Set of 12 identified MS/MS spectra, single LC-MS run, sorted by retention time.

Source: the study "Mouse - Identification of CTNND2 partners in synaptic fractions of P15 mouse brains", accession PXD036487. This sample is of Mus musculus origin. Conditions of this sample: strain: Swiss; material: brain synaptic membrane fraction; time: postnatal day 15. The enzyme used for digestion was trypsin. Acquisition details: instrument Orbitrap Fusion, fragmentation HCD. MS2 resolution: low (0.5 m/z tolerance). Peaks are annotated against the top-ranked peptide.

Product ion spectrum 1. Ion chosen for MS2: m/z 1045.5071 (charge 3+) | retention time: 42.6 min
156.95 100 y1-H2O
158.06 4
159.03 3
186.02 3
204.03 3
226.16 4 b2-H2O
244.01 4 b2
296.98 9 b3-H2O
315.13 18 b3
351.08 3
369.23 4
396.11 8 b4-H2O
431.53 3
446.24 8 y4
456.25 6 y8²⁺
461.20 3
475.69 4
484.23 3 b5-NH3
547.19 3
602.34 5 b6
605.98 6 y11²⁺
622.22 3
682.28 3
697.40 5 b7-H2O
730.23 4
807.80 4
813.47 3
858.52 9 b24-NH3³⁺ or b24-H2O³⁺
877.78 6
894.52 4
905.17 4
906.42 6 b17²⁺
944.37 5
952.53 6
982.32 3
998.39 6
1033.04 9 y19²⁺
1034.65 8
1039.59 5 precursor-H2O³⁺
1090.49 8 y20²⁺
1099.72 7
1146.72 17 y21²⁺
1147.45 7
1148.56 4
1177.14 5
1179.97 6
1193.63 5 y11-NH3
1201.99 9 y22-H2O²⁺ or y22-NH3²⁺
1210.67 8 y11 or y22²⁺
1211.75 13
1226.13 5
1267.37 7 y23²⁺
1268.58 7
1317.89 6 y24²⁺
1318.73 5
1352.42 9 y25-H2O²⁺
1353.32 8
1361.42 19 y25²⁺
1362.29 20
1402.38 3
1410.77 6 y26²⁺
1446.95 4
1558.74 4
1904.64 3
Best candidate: ENAVSTLQLNSSSTNHQLPSDHQTVPSSR
Estimated confidence: 90%
Precursor error: -0.9 ppm
Residues whose order the peaks leave open: E1-N2, L7-Q8, S11-Q17, P19-D21, H22-V25, P26-R29

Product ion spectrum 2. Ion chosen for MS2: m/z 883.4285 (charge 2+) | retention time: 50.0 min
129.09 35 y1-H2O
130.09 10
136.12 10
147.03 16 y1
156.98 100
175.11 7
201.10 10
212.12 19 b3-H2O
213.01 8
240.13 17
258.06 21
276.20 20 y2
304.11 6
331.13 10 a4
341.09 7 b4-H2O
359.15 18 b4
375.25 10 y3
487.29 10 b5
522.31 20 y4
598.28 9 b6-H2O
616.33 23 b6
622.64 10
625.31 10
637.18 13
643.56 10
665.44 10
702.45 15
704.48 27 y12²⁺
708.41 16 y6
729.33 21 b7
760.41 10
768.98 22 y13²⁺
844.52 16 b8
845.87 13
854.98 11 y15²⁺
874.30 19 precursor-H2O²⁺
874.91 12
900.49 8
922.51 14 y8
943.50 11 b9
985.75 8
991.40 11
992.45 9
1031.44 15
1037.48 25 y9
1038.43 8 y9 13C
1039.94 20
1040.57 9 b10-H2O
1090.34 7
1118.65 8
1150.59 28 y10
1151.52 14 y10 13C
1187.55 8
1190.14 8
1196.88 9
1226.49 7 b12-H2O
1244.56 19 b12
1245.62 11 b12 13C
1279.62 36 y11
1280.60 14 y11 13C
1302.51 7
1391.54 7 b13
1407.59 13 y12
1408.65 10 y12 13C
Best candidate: GTAEKELDVDADFVEK
Estimated confidence: 99%
Precursor error: +0.4 ppm
Residues whose order the peaks leave open: T2-A3, A11-D12

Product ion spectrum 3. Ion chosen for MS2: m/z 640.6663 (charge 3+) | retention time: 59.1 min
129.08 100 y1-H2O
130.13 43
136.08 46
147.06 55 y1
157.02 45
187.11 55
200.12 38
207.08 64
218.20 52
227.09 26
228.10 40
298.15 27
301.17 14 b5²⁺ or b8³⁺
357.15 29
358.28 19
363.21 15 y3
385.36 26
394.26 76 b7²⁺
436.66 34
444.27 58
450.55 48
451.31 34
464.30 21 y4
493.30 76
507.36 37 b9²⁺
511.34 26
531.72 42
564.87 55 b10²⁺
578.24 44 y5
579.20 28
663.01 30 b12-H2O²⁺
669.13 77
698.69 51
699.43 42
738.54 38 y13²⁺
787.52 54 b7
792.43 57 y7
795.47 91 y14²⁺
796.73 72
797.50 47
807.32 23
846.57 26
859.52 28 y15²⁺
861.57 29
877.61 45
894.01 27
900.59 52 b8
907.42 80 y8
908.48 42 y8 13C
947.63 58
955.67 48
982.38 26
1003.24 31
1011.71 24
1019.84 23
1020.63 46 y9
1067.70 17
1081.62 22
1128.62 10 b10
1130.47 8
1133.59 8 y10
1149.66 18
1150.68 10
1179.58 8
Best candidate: SDKNRADLLDTINTCIK
Estimated confidence: 99%
Precursor error: -0.6 ppm
Residues whose order the peaks leave open: S1-D2, R5-D7, T11-I12, C15-I16

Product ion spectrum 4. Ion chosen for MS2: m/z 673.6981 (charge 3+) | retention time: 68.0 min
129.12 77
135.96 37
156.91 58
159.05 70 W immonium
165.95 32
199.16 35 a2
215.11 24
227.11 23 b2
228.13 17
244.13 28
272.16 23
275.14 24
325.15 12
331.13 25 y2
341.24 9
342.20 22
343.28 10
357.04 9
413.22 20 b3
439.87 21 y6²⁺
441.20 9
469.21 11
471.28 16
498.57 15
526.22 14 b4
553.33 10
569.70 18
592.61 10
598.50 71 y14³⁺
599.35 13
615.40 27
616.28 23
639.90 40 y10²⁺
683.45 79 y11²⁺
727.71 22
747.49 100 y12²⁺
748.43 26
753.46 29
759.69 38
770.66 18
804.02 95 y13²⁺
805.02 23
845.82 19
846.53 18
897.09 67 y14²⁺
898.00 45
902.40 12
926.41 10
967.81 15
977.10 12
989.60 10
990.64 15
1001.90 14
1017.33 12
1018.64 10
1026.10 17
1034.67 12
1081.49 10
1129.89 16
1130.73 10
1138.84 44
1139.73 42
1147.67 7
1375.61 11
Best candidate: LLWLKSPSSEVWFDRR
Estimated confidence: 90%
Precursor error: -0.6 ppm
Residues whose order the peaks leave open: P7-E10, V11-D14

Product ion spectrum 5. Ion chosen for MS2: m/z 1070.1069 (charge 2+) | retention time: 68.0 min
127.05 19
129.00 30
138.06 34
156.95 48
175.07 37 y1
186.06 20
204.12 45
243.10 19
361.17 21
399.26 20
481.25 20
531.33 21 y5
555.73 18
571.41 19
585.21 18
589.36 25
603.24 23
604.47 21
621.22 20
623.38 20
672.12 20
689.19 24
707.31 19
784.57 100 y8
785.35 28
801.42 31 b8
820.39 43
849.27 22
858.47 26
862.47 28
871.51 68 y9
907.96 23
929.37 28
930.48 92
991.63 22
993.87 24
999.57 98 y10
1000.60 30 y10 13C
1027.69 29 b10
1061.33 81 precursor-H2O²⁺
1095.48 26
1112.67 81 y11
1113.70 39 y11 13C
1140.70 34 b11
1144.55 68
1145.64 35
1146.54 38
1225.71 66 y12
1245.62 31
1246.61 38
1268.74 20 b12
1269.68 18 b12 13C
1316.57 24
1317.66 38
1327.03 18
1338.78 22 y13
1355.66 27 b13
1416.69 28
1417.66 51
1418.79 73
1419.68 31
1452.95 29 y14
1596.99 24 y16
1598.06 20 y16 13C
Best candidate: AKELTGSNLLLQSPGVLTAAR
Estimated confidence: 99%
Precursor error: -3.1 ppm
Residues whose order the peaks leave open: A1-T5, G6-S7, P14-V16, L17-A20

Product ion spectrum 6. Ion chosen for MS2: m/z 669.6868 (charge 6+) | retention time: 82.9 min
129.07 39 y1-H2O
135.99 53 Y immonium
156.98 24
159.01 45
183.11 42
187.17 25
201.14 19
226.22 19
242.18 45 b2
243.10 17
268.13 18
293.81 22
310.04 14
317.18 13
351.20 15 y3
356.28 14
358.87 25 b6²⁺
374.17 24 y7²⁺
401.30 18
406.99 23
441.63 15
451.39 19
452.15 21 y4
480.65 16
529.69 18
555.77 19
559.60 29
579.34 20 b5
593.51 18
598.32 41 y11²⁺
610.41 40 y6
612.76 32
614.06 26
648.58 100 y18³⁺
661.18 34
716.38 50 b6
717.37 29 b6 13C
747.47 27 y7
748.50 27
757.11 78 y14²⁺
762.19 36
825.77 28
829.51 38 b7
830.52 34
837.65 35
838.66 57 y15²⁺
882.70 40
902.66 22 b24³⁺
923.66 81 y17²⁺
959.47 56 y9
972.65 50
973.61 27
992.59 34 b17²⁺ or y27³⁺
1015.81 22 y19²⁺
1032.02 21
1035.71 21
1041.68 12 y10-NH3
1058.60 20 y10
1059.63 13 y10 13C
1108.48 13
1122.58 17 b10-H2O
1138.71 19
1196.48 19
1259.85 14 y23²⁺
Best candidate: LQTVHHIPLTINKEDDESPGLYGFLHVIVHSATGFK
Estimated confidence: 99%
Precursor error: -1.9 ppm
Residues whose order the peaks leave open: L1-Q2, T3-H5, P8-K13, E14-E17, G20-L21, G23-F24, I28-V29, S31-A32, G34-K36

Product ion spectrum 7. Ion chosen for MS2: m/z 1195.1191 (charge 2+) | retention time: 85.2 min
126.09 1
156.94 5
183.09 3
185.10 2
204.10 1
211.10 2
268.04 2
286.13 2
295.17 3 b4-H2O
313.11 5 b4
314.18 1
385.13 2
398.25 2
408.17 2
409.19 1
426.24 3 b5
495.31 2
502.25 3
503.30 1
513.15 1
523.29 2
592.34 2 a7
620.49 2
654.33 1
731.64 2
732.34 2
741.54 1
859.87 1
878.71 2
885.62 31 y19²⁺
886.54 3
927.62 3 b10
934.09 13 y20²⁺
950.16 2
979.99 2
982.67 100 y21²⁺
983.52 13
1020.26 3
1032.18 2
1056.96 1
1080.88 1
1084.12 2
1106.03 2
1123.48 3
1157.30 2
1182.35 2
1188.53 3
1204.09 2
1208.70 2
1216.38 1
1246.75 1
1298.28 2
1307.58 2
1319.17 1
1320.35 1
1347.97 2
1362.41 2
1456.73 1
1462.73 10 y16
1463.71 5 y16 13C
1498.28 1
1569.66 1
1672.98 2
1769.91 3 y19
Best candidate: GSAPLPPPPLPPAAFGAYSGGAGPSR
Estimated confidence: 90%
Precursor error: +0.4 ppm
Residues whose order the peaks leave open: G1-P4, P8-L10, P11-R26

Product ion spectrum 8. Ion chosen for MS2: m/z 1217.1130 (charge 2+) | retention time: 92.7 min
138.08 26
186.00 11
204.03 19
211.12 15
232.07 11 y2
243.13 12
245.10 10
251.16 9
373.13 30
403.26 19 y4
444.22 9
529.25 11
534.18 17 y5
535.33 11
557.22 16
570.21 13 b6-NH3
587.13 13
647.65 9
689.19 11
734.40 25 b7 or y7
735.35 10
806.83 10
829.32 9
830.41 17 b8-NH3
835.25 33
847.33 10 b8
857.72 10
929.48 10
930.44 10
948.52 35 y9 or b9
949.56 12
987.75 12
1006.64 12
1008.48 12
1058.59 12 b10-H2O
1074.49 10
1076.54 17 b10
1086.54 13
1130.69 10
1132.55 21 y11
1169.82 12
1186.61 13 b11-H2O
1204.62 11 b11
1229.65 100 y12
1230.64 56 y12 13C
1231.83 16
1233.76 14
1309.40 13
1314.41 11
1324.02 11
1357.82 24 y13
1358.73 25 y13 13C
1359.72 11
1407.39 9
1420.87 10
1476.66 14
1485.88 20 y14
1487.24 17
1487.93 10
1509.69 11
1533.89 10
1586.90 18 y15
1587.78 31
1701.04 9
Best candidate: GTGENQFLTQQPAIITSIMGNGR
Estimated confidence: 99%
Precursor error: -0.1 ppm
Residues whose order the peaks leave open: G1-L8, A13-I18, G20-N21, G22-R23

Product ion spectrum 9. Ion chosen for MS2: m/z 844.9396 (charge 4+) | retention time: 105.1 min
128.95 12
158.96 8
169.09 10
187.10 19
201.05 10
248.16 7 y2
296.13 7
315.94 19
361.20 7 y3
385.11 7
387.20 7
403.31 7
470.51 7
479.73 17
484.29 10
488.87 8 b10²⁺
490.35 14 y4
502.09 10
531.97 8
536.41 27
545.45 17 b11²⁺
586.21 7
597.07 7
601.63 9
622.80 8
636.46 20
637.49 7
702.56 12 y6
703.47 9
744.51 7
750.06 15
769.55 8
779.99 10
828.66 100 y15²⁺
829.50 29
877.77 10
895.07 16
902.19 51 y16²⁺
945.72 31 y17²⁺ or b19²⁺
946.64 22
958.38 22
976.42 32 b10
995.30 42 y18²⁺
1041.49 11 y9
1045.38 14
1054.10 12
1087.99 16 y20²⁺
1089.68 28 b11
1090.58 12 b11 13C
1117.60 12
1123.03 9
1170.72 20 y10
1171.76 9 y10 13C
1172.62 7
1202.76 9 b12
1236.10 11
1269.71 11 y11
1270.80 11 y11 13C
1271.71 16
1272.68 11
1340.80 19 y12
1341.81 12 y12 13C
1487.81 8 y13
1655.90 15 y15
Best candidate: ASTSKEVDASLLSVVSFPAFAVEDSHLVELTK
Estimated confidence: 99%
Precursor error: -4.6 ppm
Residues whose order the peaks leave open: A1-S10, S13-V14, V15-S16, P18-A19, D24-H26, L27-V28, T31-K32

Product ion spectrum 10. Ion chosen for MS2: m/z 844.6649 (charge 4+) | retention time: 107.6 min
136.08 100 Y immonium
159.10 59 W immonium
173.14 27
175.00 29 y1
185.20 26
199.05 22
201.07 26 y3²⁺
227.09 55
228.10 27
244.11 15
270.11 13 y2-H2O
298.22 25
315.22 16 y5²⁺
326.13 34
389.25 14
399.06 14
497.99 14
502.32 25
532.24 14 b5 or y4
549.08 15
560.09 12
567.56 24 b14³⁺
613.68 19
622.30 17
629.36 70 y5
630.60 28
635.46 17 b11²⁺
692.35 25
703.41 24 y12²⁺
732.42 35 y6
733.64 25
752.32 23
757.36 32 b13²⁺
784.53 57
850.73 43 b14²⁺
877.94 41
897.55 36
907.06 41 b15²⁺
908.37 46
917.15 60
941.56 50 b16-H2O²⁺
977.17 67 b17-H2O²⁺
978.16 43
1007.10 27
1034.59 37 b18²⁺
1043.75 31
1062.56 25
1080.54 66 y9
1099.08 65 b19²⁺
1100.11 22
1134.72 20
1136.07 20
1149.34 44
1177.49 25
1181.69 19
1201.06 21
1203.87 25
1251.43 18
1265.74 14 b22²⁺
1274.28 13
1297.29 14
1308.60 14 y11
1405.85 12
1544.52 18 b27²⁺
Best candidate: VSSEEEKTEHLLMWLSAPEVYANCPMLLR
Estimated confidence: 99%
Precursor error: -1.3 ppm
Residues whose order the peaks leave open: V1-L11, L12-M13, S16-A17, Y21-A22, P25-M26

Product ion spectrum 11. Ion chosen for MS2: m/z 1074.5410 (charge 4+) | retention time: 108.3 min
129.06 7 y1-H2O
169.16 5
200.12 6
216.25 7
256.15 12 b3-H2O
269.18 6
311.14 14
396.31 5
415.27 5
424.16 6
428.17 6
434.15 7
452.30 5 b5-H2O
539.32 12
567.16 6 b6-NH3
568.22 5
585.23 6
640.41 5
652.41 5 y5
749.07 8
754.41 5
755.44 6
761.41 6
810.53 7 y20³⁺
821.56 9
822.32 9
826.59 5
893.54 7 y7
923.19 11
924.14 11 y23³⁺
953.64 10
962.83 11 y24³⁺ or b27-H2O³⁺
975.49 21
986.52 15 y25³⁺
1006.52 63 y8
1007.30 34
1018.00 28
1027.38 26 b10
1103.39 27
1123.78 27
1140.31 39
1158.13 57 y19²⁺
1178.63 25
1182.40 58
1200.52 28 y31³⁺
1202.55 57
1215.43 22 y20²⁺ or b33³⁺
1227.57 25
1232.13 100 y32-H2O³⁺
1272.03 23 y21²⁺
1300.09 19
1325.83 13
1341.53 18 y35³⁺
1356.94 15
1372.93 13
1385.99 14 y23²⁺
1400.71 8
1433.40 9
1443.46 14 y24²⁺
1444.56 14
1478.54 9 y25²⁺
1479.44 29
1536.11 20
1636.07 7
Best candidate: ATTPVNIDSQAQLADDILNAPHPDMFKEQQLQIFNLMK
Estimated confidence: 90%
Precursor error: -1.2 ppm
Residues whose order the peaks leave open: A1-T3, P4-I7, D8-Q10, A11-L13, D16-I17, A20-Q30, Q32-I33, F34-K38

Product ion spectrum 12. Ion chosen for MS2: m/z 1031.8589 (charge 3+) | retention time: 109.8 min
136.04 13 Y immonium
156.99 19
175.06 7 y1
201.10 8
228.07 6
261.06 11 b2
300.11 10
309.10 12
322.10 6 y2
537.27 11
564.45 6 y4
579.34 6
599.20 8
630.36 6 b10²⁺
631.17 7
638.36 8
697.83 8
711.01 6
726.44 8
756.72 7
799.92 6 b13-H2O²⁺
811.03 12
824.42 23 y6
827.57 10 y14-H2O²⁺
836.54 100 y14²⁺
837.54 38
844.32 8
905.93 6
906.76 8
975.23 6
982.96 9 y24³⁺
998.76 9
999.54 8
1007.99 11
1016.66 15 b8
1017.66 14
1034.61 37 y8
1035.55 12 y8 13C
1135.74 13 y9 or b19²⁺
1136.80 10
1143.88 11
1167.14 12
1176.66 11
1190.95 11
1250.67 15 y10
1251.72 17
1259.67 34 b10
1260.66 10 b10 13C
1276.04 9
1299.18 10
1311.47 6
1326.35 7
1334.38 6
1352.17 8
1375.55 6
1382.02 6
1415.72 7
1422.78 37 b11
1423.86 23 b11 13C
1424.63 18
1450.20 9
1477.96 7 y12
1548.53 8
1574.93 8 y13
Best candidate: FLDEERLLQDYPPNLDTPLPYLEFR
Estimated confidence: 99%
Precursor error: +1.7 ppm
Residues whose order the peaks leave open: D3-L8, Q9-D10, N14-L15, D16-T17, P18-L19, P20-Y21, L22-E23